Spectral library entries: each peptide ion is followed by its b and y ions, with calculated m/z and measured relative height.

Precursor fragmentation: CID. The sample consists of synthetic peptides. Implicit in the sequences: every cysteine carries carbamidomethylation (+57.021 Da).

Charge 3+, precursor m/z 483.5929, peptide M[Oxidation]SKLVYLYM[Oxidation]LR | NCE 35
(175.119 2) <y1>
(235.075 1) <b2>
(288.203 12) <y2>
(299.655 19) <y4 2+>
(356.197 41) <y5 2+>
(363.170 2) <b3>
(369.696 20) <b6 2+>
(426.238 44) <b7 2+>
(435.238 22) <y3>
(437.728 26) <y6 2+>
(476.254 2) <b4>
(507.770 12) <b8 2+>
(575.322 18) <b5>
(581.288 11) <b9 2+>
(598.302 100) <y4>
(607.852 2) <y9 2+>
(637.830 4) <b10 2+>
(651.368 9) <y10 2+>
(711.386 25) <y5>
(738.385 39) <b6>
(851.470 12) <b7>
(874.449 4) <y6>

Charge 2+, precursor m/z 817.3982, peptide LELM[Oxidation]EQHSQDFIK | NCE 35
(260.197 3) <y2>
(356.218 3) <b3>
(407.265 26) <y3>
(503.253 6) <b4>
(522.292 12) <y4>
(614.269 21) <b10 2+>
(632.296 6) <b5>
(639.793 12) <y10 2+>
(650.351 9) <y5>
(687.803 24) <b11 2+>
(696.335 100) <y11 2+>
(737.383 38) <y6>
(744.345 9) <b12 2+>
(760.355 12) <b6>
(874.442 38) <y7>
(897.413 18) <b7>
(984.445 12) <b8>
(1002.500 12) <y8>
(1112.504 9) <b9>
(1131.543 21) <y9>
(1227.531 35) <b10>
(1278.578 6) <y10>
(1374.599 18) <b11>
(1487.683 21) <b12>

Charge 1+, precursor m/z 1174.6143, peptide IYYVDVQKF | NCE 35
(422.240 15) <y3>
(440.218 27) <b3>
(521.308 35) <y4>
(539.286 25) <b4>
(636.335 93) <y5>
(654.313 98) <b5>
(735.404 46) <y6>
(753.382 100) <b6>
(881.440 96) <b7>
(898.467 48) <y7>
(1009.535 25) <b8>
(1061.530 9) <y8>

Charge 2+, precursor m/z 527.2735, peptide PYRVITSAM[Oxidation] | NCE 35
(166.053 43) <y1>
(237.090 24) <y2>
(324.122 14) <y3>
(417.224 14) <b3>
(425.170 43) <y4>
(444.751 19) <b8 2+>
(516.293 10) <b4>
(629.377 86) <b5>
(637.323 5) <y6>
(730.425 43) <b6>
(793.424 10) <y7>
(817.457 29) <b7>
(888.494 100) <b8>

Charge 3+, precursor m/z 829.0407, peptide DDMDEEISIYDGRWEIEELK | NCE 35
(362.102 4) <b3>
(473.748 1) <y7 2+>
(477.129 6) <b4>
(518.282 1) <y4>
(580.309 10) <y9 2+>
(606.171 7) <b5>
(631.366 2) <y5>
(637.822 11) <y10 2+>
(719.354 42) <y11 2+>
(735.214 13) <b6>
(760.409 2) <y6>
(770.317 3) <b13 2+>
(775.896 19) <y12 2+>
(819.412 74) <y13 2+>
(848.298 10) <b7>
(863.357 1) <b14 2+>
(875.954 64) <y14 2+>
(927.878 2) <b15 2+>
(935.330 3) <b8>
(940.475 54) <y15 2+>
(946.488 4) <y7>
(984.420 2) <b16 2+>
(1004.997 61) <y16 2+>
(1048.414 1) <b9>
(1062.510 100) <y17 2+>
(1113.463 9) <b18 2+>
(1128.031 60) <y18 2+>
(1159.611 1) <y9>
(1170.005 2) <b19 2+>
(1211.477 1) <b10>

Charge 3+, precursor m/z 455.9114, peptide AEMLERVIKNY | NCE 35
(201.087 18) <b2>
(332.127 2) <b3>
(365.681 3) <b6 2+>
(396.740 1) <y6 2+>
(415.215 2) <b7 2+>
(424.219 1) <y3>
(445.212 2) <b4>
(517.803 16) <y8 2+>
(537.303 4) <y4>
(574.254 2) <b5>
(583.324 100) <y9 2+>
(592.826 2) <b10 2+>
(636.372 2) <y5>
(647.845 9) <y10 2+>

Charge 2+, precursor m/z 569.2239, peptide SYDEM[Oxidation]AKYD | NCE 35
(248.624 2) <y4 2+>
(251.103 25) <b2>
(297.108 68) <y2>
(366.130 15) <b3>
(386.663 1) <y6 2+>
(421.173 6) <b7 2+>
(425.203 25) <y3>
(444.176 11) <y7 2+>
(495.172 8) <b4>
(496.240 24) <y4>
(502.705 73) <b8 2+>
(525.708 9) <y8 2+>
(642.208 13) <b5>
(643.276 22) <y5>
(713.245 30) <b6>
(772.318 19) <y6>
(841.340 92) <b7>
(887.345 100) <y7>
(1004.403 30) <b8>

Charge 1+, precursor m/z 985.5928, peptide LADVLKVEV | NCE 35
(300.155 3) <b3>
(399.224 9) <b4>
(474.292 9) <y4>
(512.308 23) <b5>
(587.376 5) <y5>
(640.403 12) <b6>
(686.445 5) <y6>
(739.471 100) <b7>
(801.472 3) <y7>
(868.514 56) <b8>

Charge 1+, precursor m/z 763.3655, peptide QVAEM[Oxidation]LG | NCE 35
(299.171 3) <b3>
(336.159 17) <y3>
(428.214 8) <b4>
(465.201 14) <y4>
(536.238 35) <y5>
(575.249 27) <b5>
(635.307 3) <y6>
(688.333 100) <b6>

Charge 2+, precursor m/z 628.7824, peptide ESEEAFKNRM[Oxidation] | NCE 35
(322.154 14) <y2>
(346.124 7) <b3>
(391.703 14) <y6 2+>
(436.197 36) <y3>
(456.224 32) <y7 2+>
(475.167 4) <b4>
(520.745 25) <y8 2+>
(546.204 86) <b5>
(564.292 100) <y4>
(693.273 14) <b6>
(711.361 46) <y5>
(782.398 32) <y6>
(911.440 25) <y7>
(935.411 11) <b8>
(1091.512 18) <b9>

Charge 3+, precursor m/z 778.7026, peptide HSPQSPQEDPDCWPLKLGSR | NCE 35
(225.098 2) <b2>
(269.124 2) <b5 2+>
(319.172 3) <y3>
(337.221 1) <y6 2+>
(381.680 2) <b7 2+>
(385.748 6) <y7 2+>
(432.257 13) <y4>
(446.201 2) <b8 2+>
(450.210 2) <b4>
(478.787 3) <y8 2+>
(503.715 3) <b9 2+>
(537.242 3) <b5>
(552.241 5) <b10 2+>
(558.803 22) <y9 2+>
(560.352 6) <y5>
(609.755 7) <b11 2+>
(616.316 4) <y10 2+>
(634.294 30) <b6>
(664.843 100) <y11 2+>
(673.436 46) <y6>
(689.770 28) <b12 2+>
(722.356 11) <y12 2+>
(762.353 19) <b7>
(770.488 23) <y7>
(782.810 18) <b13 2+>
(786.877 2) <y13 2+>
(831.336 17) <b14 2+>
(850.907 4) <y14 2+>
(887.878 9) <b15 2+>
(891.396 13) <b8>
(899.433 12) <y15 2+>
(942.949 7) <y16 2+>
(951.926 13) <b16 2+>
(956.568 32) <y8>
(1006.422 21) <b9>
(1008.468 6) <b17 2+>
(1036.978 3) <b18 2+>
(1055.505 79) <y18 2+>
(1080.494 7) <b19 2+>
(1099.021 10) <y19 2+>
(1103.475 2) <b10>
(1116.598 5) <y9>
(1218.502 4) <b11>
(1231.625 3) <y10>
(1328.678 5) <y11>
(1378.533 2) <b12>

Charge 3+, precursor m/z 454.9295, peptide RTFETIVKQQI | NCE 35
(129.582 1) <b2 2+>
(132.102 3) <y1>
(260.160 5) <y2>
(308.195 13) <y5 2+>
(318.161 5) <b5 2+>
(364.737 8) <y6 2+>
(374.703 15) <b6 2+>
(388.219 4) <y3>
(405.224 6) <b3>
(415.261 10) <y7 2+>
(424.237 17) <b7 2+>
(488.285 4) <b8 2+>
(516.314 15) <y4>
(534.267 7) <b4>
(552.314 7) <b9 2+>
(553.316 15) <y9 2+>
(615.382 46) <y5>
(616.343 100) <b10 2+>
(635.315 28) <b5>
(728.466 2) <y6>
(748.399 13) <b6>
(847.467 4) <b7>
(975.562 2) <b8>

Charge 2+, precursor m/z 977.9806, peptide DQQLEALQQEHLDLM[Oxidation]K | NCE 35
(294.148 7) <y2>
(372.151 25) <b3>
(407.232 31) <y3>
(485.235 22) <b4>
(522.259 36) <y4>
(579.285 5) <y9 2+>
(614.278 18) <b5>
(635.343 30) <y5>
(635.827 7) <y10 2+>
(671.345 5) <y11 2+>
(685.315 32) <b6>
(717.355 2) <b12 2+>
(735.867 9) <y12 2+>
(772.402 55) <y6>
(774.868 7) <b13 2+>
(792.409 16) <y13 2+>
(798.399 44) <b7>
(831.410 9) <b14 2+>
(856.438 27) <y14 2+>
(901.445 43) <y7>
(904.928 9) <b15 2+>
(920.467 65) <y15 2+>
(926.458 19) <b8>
(1029.503 40) <y8>
(1054.516 13) <b9>
(1157.562 61) <y9>
(1183.559 19) <b10>
(1270.646 76) <y10>
(1320.618 42) <b11>
(1341.683 100) <y11>
(1433.702 68) <b12>
(1470.726 56) <y12>
(1548.729 76) <b13>
(1583.810 21) <y13>
(1661.813 38) <b14>
(1711.868 4) <y14>
(1808.848 8) <b15>

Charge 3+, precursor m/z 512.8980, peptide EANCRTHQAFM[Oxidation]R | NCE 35
(403.192 11) <y6 2+>
(435.188 33) <b7 2+>
(469.223 33) <y3>
(499.217 56) <b8 2+>
(534.736 11) <b9 2+>
(540.260 44) <y4>
(611.782 22) <y9 2+>
(668.318 100) <y5>
(704.322 11) <y11 2+>
(869.368 11) <b7>